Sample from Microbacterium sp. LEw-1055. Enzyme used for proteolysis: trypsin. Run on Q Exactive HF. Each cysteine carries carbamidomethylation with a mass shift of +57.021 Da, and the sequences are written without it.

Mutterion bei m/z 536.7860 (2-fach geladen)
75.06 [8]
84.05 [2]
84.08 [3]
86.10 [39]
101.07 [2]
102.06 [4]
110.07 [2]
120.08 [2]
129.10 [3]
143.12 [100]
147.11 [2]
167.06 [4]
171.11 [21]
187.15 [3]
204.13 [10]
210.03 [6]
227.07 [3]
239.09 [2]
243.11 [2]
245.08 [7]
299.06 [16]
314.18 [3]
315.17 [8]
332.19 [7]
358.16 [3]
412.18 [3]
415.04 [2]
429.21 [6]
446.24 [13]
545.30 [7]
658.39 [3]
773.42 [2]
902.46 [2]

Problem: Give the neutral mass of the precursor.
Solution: The value is 1071.557 Da, the product of (m/z − 1.00728) and 2.

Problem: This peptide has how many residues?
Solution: The peptide has 10 residues.

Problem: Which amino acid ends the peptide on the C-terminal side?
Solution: Lysine (K).

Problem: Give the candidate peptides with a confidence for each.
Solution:
1. GIEDLVNQGK (confidence 99%)

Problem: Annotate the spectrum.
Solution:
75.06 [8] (none)
84.05 [2] (imm E-H2O)
84.08 [3] (imm K-NH3)
86.10 [39] (imm L/I)
101.07 [2] (imm Q)
102.06 [4] (imm E)
110.07 [2] (none)
120.08 [2] (none)
129.10 [3] (y(1)-H2O)
143.12 [100] (a(2))
147.11 [2] (y(1))
167.06 [4] (none)
171.11 [21] (b(2))
187.15 [3] (none)
204.13 [10] (y(2))
210.03 [6] (none)
227.07 [3] (int. ED-H2O)
239.09 [2] (none)
243.11 [2] (int. NQ)
245.08 [7] (int. ED)
299.06 [16] (none)
314.18 [3] (y(3)-H2O)
315.17 [8] (y(3)-NH3)
332.19 [7] (y(3))
358.16 [3] (int. IED)
412.18 [3] (none)
415.04 [2] (none)
429.21 [6] (y(4)-NH3)
446.24 [13] (y(4))
545.30 [7] (y(5))
658.39 [3] (y(6))
773.42 [2] (y(7))
902.46 [2] (y(8))